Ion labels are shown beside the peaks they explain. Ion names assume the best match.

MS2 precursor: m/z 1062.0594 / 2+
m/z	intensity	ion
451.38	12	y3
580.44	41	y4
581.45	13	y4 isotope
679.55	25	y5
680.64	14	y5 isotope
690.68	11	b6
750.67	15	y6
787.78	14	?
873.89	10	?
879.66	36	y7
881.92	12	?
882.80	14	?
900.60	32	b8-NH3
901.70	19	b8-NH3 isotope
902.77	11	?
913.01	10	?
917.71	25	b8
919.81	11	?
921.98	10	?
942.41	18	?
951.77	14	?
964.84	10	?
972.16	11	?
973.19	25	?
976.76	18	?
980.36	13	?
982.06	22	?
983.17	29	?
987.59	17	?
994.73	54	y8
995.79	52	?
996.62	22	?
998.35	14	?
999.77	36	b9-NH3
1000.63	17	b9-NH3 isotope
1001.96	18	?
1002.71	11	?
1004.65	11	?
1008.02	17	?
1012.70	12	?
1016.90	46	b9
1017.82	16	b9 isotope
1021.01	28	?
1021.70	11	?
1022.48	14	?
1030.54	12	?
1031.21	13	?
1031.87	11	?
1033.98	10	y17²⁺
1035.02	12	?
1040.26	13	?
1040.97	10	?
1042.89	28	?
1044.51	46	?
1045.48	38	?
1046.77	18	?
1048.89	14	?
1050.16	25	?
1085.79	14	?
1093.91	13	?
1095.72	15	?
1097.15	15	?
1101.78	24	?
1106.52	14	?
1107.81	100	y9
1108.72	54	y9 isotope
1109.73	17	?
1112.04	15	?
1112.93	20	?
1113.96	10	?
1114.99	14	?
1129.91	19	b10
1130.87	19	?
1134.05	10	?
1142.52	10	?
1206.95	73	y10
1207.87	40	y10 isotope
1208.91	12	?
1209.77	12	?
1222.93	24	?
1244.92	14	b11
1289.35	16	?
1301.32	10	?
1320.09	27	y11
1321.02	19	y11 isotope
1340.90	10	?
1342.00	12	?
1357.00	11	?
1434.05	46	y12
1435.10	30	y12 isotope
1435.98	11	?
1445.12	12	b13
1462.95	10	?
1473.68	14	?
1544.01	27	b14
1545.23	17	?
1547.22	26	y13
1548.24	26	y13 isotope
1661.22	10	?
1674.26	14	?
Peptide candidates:
  GYDQLLNLVLDEAVEYLR - firm, 99%
Modifications: none | Calculated mass: 2122.0946 Da | Error: +4.5 ppm | Backbone bonds with an ion: 12 of 17 | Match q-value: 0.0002 | Measured neutral mass: 2122.104 Da

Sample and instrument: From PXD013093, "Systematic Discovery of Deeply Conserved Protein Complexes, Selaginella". The biological material was derived from Selaginella moellendorffii. Cleaved with trypsin. What were the spectra measured on? Orbitrap Fusion Lumos. Low-resolution MS/MS; allow 0.5 m/z on fragment masses.